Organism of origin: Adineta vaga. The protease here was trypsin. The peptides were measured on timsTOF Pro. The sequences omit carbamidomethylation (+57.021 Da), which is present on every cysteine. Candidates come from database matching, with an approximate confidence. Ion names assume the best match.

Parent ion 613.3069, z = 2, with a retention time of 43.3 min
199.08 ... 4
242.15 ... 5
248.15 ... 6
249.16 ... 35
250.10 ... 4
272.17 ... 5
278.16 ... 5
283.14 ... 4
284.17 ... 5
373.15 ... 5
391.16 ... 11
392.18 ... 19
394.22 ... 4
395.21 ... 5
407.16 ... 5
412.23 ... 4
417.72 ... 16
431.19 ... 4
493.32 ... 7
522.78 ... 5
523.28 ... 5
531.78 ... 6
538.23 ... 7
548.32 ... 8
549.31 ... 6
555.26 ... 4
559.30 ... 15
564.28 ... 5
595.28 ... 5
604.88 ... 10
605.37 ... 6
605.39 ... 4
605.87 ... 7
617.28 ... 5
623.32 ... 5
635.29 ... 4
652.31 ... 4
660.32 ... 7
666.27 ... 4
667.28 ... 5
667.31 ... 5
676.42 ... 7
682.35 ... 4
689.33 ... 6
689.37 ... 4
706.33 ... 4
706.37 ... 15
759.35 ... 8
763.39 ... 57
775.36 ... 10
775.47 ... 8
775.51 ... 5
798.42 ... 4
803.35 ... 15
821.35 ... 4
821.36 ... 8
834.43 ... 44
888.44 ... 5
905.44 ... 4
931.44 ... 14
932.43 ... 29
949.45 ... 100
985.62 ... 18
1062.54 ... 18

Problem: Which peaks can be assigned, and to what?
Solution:
y2 284.17
y3 412.23
y4 559.30
y5 706.37
y6 763.39
y7 834.43
y7^2 417.72
y8 949.45
y9 1062.54
y9^2 531.78
b3 392.18
b6 667.31
y3-H2O 394.22
y3-NH3 395.21
y8-H2O 931.44
y8-NH3 932.43
y9-H2O^2 522.78
a2 249.16
DAGF internal 391.16
y9-H2O^2 13C 523.28

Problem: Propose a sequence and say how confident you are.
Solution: {"YLDAGFFQHK": "almost certain, 99%"}

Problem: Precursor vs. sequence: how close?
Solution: Theoretical m/z 613.3037; mass error +5.3 ppm.

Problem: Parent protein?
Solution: Transmembrane 9 superfamily member (IZO911_LOCUS24803, A0A818Z0L0, Adineta steineri), residues 202 to 211 (not unique: other genes encoding it, 2).

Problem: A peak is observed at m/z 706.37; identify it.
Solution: m/z 706.37 is labelled y5, which refers to the last 5 residues (FFQHK), charge 1+.